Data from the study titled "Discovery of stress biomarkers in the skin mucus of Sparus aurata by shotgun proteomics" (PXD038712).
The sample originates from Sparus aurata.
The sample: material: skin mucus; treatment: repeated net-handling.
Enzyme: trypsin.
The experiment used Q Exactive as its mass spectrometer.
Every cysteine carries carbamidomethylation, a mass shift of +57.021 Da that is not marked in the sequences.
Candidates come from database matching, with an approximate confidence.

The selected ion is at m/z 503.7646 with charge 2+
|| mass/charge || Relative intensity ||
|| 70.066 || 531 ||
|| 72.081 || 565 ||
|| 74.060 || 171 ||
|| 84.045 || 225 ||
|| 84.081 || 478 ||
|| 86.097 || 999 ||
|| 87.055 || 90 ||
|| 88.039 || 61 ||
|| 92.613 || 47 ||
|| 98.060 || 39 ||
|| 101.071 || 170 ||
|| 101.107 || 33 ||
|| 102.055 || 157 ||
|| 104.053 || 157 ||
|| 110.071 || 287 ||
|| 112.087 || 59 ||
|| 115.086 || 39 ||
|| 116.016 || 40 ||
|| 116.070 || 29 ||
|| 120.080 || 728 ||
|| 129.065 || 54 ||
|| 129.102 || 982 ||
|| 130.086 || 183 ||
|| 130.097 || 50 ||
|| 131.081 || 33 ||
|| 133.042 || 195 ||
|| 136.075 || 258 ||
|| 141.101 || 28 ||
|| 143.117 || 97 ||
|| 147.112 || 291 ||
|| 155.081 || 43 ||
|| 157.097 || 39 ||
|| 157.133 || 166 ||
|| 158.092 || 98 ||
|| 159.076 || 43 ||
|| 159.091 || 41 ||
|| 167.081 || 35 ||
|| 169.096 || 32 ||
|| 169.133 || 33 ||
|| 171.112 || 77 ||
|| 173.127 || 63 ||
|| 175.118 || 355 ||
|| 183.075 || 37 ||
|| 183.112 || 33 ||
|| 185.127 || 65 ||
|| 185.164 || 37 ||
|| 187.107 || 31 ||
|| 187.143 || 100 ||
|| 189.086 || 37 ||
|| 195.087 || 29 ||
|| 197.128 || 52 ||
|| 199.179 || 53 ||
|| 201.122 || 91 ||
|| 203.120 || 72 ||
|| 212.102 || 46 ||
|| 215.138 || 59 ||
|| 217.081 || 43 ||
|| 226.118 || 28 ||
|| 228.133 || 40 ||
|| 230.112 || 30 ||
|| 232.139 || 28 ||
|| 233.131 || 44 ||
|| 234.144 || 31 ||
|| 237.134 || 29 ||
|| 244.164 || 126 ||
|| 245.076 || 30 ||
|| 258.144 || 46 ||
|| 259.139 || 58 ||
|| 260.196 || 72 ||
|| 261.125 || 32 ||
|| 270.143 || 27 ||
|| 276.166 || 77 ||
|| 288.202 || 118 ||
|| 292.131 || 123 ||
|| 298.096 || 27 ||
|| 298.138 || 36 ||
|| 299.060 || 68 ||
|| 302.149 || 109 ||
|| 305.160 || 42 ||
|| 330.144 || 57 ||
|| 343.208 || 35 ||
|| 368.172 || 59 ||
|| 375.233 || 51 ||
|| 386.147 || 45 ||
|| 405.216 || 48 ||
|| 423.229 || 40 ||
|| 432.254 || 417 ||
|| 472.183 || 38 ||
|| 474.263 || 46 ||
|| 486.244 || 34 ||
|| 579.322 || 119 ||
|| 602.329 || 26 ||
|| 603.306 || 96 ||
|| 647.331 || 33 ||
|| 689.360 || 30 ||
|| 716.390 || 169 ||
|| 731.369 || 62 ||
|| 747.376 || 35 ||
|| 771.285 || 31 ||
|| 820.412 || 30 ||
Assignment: SVAFTPQEK
Estimated confidence: 60%
Measured neutral mass: 1005.515 Da
Peak annotations: 129.102 y1-18 | 120.080 imm F | 72.081 imm V | 70.066 imm P | 84.081 imm K-17 | 147.112 y1 | 84.045 imm E-18 | 130.086 y1-17 | 74.060 imm T | 101.071 imm Q | 102.055 imm E | 603.306 b6 | 731.369 b7 | 405.216 b4 | 258.144 b3 | 101.107 imm K | 169.096 b2-18 | 187.107 b2 | 820.412 y7